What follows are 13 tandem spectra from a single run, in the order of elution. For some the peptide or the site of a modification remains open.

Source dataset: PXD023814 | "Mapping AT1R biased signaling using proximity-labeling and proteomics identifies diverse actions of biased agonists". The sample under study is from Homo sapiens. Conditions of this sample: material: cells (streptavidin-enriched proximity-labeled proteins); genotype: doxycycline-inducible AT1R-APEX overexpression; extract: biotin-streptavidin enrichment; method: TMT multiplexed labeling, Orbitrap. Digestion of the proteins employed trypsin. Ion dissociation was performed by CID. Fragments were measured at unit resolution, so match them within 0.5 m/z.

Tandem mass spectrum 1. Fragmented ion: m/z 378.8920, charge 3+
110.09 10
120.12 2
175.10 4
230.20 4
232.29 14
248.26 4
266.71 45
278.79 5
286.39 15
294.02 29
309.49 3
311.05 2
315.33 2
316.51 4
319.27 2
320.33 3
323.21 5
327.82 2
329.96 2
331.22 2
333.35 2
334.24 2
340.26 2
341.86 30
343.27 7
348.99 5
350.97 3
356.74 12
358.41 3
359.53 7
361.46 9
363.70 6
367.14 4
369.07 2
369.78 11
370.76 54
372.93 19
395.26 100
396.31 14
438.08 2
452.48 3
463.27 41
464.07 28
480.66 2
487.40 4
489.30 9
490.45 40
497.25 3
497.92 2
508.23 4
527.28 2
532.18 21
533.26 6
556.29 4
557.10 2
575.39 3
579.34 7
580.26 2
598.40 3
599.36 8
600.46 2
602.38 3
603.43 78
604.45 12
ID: (+229.16)-LFLHYGR (99%)
Protein match: Ras GTPase-activating protein 3 (RASA3, Q14644)
What each peak is: 110.09 imm. H, 175.10 y1, 232.29 y2, 266.71 y4++, 323.21 y5++, 343.27 b1, 370.76 b4++, 372.93 p-H2O+++, 395.26 y3, 396.31 y3 isotope, 452.48 b5++, 490.45 b2, 532.18 y4, 533.26 y4 isotope, 603.43 b3, 604.45 b3 isotope

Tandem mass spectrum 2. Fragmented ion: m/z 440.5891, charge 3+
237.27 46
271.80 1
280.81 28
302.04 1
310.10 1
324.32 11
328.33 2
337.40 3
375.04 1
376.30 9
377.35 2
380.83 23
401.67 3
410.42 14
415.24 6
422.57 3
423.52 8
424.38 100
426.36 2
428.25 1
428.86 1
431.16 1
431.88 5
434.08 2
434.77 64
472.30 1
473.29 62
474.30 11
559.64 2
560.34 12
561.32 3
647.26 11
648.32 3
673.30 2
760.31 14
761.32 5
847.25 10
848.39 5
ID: (+229.16)-DQSLSPSK(+229.16) (70%); or (+229.16)-C(+57.02)WALSPK(+229.16) (15%)
What each peak is for the first candidate: 237.27 b2++, 280.81 y3++ or b3++, 324.32 y4++, 328.33 b4-H2O++, 337.40 b4++, 376.30 y1, 377.35 y1 isotope, 380.83 y5++ or b5++, 415.24 y6-H2O++, 424.38 y6++, 434.77 p-H2O+++, 473.29 b2, 474.30 b2 isotope, 560.34 y3, 561.32 y3 isotope, 647.26 y4, 648.32 y4 isotope, 673.30 b4, 760.31 b5 or y5, 847.25 y6, 848.39 y6 isotope

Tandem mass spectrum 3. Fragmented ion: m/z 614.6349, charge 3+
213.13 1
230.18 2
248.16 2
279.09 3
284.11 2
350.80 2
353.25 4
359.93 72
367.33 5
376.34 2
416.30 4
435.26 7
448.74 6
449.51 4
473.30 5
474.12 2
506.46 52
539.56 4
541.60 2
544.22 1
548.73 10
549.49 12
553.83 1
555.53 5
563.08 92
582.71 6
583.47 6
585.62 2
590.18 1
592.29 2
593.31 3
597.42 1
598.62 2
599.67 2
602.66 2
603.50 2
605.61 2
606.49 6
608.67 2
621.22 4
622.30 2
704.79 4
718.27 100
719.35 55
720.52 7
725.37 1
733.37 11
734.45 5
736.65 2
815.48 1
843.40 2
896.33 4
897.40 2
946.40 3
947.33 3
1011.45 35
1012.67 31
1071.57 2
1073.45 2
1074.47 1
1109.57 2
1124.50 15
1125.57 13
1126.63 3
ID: (+229.16)-DQPYYDIPDAPYR (99%)
Protein match: Phosphatidylinositol 4-kinase alpha (PI4KA, P42356)
What each peak is: 359.93 y6++, 416.30 y7++, 435.26 y3, 473.30 b2, 474.12 b2 isotope, 506.46 b6++, 555.53 y9++, 563.08 b7++, 621.22 y5, 622.30 y5 isotope, 718.27 y6, 719.35 y6 isotope, 733.37 b4, 734.45 b4 isotope, 896.33 b5, 897.40 b5 isotope, 946.40 y8, 1011.45 b6, 1109.57 y9, 1124.50 b7, 1125.57 b7 isotope

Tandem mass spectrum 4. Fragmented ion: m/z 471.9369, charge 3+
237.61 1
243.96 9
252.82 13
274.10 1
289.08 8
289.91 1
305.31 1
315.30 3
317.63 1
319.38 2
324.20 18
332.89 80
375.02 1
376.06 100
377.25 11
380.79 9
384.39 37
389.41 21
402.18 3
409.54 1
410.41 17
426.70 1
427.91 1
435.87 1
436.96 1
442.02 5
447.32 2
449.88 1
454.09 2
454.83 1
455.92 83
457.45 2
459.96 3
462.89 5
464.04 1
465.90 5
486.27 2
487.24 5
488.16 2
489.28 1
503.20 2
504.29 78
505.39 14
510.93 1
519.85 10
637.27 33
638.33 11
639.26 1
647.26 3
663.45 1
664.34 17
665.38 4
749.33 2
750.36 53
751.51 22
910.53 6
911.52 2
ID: (+229.16)-FPYLC(+57.02)QK(+229.16) (99%)
What each peak is: 252.82 y2++, 332.89 y3++, 376.06 b4++ or y1, 389.41 y4++, 455.92 b5++, 465.90 p-H2O+++, 487.24 y2-NH3, 488.16 y2-NH3 isotope, 504.29 y2, 505.39 y2 isotope, 519.85 b6++, 637.27 b3, 638.33 b3 isotope, 647.26 y3-NH3, 664.34 y3, 665.38 y3 isotope, 750.36 b4, 751.51 b4 isotope, 910.53 b5, 911.52 b5 isotope

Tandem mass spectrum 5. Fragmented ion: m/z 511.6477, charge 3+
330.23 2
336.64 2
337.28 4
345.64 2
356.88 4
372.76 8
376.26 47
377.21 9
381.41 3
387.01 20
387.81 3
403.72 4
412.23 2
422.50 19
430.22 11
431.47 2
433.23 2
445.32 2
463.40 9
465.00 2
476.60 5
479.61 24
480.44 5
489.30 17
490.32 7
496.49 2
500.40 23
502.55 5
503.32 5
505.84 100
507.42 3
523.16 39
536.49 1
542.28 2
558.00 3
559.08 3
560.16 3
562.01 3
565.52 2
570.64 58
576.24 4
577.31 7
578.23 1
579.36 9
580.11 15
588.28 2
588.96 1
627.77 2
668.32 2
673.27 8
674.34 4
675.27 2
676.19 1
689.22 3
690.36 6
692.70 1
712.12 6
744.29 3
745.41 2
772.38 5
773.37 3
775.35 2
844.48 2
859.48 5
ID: (+229.16)-AIQMVANSLK(+229.16) (99%)
Protein match: RAC-beta serine/threonine-protein kinase (AKT2, P31751)
What each peak is: 376.26 y1, 377.21 y1 isotope, 387.01 b5++, 422.50 b6++ or y6-NH3++, 479.61 b7++, 489.30 y2, 490.32 y2 isotope, 505.84 p-H2O+++, 523.16 b8++, 542.28 b3, 570.64 b9-H2O++, 576.24 y3, 579.36 b9++, 690.36 y4, 772.38 b5

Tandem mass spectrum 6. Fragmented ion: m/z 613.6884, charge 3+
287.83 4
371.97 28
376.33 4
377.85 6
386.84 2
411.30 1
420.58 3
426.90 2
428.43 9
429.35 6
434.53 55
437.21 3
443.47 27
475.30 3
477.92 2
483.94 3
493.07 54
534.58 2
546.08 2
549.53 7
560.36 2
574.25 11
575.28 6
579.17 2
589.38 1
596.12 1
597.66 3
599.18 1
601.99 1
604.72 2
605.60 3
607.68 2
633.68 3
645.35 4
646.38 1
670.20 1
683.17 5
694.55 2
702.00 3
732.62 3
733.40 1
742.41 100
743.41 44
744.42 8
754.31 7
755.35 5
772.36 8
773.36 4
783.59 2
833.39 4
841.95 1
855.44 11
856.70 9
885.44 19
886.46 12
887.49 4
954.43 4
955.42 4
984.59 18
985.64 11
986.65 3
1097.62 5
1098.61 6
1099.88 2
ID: (+229.16)-NVMPTLVIPAHYVR (99%)
Protein match: Protein FAM171A2 (FAM171A2, A8MVW0)
What each peak is: 371.97 y6++, 428.43 y7++, 437.21 y3, 477.92 y8++, 493.07 b7++, 574.25 y4 or b3, 645.35 y5, 646.38 y5 isotope, 702.00 b11++, 742.41 y6, 743.41 y6 isotope, 754.31 b5-H2O, 772.36 b5, 773.36 b5 isotope, 855.44 y7, 885.44 b6, 886.46 b6 isotope, 954.43 y8, 984.59 b7, 985.64 b7 isotope, 1097.62 b8

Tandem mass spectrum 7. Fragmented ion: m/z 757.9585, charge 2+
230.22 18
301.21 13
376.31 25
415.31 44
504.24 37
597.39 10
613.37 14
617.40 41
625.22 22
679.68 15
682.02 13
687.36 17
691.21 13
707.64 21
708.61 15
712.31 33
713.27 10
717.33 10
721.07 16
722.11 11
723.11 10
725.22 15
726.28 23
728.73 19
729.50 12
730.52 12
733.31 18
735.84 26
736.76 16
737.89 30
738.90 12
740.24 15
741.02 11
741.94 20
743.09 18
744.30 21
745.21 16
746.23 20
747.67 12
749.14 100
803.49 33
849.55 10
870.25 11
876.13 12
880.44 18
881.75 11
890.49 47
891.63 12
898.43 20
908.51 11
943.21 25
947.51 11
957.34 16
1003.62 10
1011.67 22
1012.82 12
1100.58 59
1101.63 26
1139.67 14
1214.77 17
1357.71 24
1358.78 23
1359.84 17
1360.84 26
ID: (+229.16)-ANPLSWIQK(+229.16) (99%)
Protein match: Disco-interacting protein 2 homolog A (DIP2A, Q14689)
What each peak is: 301.21 b1, 376.31 y1, 415.31 b2, 504.24 y2, 617.40 y3, 625.22 b4, 712.31 b5, 713.27 b5 isotope, 749.14 p-H2O++, 803.49 y4, 880.44 b6-H2O, 890.49 y5, 891.63 y5 isotope, 898.43 b6, 1003.62 y6, 1011.67 b7, 1012.82 b7 isotope, 1100.58 y7, 1101.63 y7 isotope, 1139.67 b8, 1214.77 y8

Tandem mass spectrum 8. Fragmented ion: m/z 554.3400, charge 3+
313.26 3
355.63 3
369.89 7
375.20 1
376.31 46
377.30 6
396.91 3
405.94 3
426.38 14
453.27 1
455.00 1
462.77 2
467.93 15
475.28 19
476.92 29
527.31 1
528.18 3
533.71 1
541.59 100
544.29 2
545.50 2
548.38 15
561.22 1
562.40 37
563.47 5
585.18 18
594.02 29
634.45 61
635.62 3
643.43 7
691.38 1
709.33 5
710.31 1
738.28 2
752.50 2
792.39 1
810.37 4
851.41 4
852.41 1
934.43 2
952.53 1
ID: (+229.16)-SPNPLLTFSVK(+229.16) (99%)
Protein match: Pleckstrin homology-like domain family B member 2 (PHLDB2, Q86SQ0)
What each peak is: 369.89 b5++, 376.31 y1, 377.30 y1 isotope, 405.94 y5++, 426.38 b6++, 467.93 b7-H2O++, 475.28 y2, 476.92 b7++, 528.18 b3, 541.59 b8-H2O++, 544.29 y3-H2O, 548.38 p-H2O+++, 562.40 y3, 563.47 y3 isotope, 585.18 b9-H2O++ or b9-NH3++, 594.02 b9++, 634.45 b10-H2O++, 643.43 b10++, 709.33 y4, 710.31 y4 isotope, 738.28 b5, 810.37 y5, 851.41 b6, 852.41 b6 isotope

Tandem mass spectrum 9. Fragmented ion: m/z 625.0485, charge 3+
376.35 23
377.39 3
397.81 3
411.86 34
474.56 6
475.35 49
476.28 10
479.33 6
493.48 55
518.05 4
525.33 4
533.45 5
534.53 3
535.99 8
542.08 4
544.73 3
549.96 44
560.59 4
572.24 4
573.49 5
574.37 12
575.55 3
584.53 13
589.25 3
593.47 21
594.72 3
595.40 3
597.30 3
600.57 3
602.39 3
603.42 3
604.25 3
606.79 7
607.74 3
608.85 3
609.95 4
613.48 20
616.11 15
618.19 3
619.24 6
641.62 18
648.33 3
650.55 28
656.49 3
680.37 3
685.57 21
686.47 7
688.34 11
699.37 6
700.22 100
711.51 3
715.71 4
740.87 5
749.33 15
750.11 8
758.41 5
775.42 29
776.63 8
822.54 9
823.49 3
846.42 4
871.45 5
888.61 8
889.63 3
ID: (+229.16)-QTLLHYISNVVK(+229.16) (99%)
Protein match: Formin-like protein 2 (FMNL2, Q96PY5)
What each peak is: 376.35 y1, 377.39 y1 isotope, 411.86 b5++, 475.35 y2, 476.28 y2 isotope, 493.48 b6++, 549.96 b7++, 574.37 y3, 575.55 y3 isotope, 584.53 b8-H2O++, 593.47 b8++, 641.62 b9-H2O++, 650.55 b9++, 685.57 b4, 686.47 b4 isotope, 688.34 y4, 700.22 b10++, 749.33 b11++ or y11-H2O++, 775.42 y5, 822.54 b5, 823.49 b5 isotope, 888.61 y6, 889.63 y6 isotope

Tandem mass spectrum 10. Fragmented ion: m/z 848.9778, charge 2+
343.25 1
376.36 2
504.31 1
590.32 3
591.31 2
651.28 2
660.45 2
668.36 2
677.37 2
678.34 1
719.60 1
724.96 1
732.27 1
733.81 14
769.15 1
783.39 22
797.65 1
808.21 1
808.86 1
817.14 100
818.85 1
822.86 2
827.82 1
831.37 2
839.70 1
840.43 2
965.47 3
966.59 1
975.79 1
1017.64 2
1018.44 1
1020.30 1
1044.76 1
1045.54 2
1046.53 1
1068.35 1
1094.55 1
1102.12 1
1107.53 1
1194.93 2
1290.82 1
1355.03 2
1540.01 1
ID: (+229.16)-LM(+15.99)LEWQFQK(+229.16) (90%)
Protein match: Afadin (AFDN, P55196)
What each peak is: 651.28 y3, 965.47 y5, 966.59 y5 isotope

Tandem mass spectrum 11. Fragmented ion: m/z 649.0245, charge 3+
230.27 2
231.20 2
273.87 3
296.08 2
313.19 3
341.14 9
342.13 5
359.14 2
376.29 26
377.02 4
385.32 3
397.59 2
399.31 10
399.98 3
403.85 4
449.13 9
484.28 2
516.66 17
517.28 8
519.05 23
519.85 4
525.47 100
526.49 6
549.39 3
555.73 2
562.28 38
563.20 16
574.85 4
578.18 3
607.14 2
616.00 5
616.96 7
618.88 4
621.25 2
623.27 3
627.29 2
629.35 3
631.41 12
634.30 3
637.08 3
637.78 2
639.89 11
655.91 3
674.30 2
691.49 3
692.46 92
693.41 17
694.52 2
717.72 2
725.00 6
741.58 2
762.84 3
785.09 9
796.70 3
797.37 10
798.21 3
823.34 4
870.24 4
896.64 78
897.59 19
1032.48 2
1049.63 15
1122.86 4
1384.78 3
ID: (+229.16)-LQYYVPENFWK(+229.16) (99%)
Protein match: Ubiquitin carboxyl-terminal hydrolase 24 (USP24, Q9UPU5)
What each peak is: 376.29 y1, 399.31 b4++, 449.13 b5++, 516.66 y6-H2O++ or y6-NH3++, 525.47 y6++, 562.28 y2, 563.20 y2 isotope, 574.85 y7++, 618.88 b8++, 634.30 b3, 691.49 y3-H2O, 692.46 b9++, 797.37 b4, 798.21 b4 isotope, 823.34 y4, 896.64 b5, 897.59 b5 isotope, 1049.63 y6

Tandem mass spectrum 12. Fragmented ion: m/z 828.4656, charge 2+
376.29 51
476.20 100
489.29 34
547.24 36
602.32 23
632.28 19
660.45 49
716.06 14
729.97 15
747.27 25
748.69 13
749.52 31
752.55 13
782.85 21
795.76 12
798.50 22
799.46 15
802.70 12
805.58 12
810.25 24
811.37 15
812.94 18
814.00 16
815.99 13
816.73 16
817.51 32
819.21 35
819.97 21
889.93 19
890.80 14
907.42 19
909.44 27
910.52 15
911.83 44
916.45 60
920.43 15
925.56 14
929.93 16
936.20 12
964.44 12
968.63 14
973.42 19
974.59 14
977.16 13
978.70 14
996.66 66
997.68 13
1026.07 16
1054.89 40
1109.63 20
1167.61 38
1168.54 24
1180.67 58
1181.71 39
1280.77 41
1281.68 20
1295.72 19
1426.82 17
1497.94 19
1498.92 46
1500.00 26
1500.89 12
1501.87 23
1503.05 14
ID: (+229.16)-MDALSC(+57.02)FLIK(+229.16) (99%)
Protein match: Protein TANC1 (TANC1, Q9C0D5)
What each peak is: 376.29 y1, 476.20 b2, 489.29 y2, 547.24 b3, 602.32 y3, 632.28 a4, 660.45 b4, 747.27 b5, 749.52 y4, 819.21 p-H2O++, 907.42 b6, 909.44 y5, 910.52 y5 isotope, 996.66 y6, 997.68 y6 isotope, 1109.63 y7, 1167.61 b8, 1168.54 b8 isotope, 1180.67 y8, 1181.71 y8 isotope, 1280.77 b9, 1281.68 b9 isotope, 1295.72 y9

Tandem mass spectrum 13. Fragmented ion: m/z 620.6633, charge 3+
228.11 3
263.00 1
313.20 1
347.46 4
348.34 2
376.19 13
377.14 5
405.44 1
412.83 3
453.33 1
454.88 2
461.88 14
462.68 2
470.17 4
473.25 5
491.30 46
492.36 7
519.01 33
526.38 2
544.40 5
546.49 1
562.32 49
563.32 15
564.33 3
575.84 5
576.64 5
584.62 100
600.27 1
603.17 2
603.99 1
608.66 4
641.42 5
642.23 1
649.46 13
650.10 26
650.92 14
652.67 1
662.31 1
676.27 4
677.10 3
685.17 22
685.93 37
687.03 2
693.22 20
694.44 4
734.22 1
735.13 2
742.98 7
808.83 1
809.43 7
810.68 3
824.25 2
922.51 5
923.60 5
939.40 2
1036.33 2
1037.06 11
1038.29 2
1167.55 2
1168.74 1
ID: (+229.16)-VFDAFLNMMADK(+229.16) (99%)
Protein match: Phosphatidylinositol 4-kinase alpha (PI4KA, P42356)
What each peak is: 376.19 y1, 412.83 y5++, 461.88 b6++, 473.25 y2-H2O, 491.30 y2, 492.36 y2 isotope, 519.01 b7++, 526.38 y7++, 544.40 y3-H2O, 562.32 y3, 584.62 b8++, 650.10 b9++, 685.17 b10++, 693.22 y4 or y10++, 742.98 b11++, 809.43 b5, 922.51 b6, 1167.55 b8, 1168.74 b8 isotope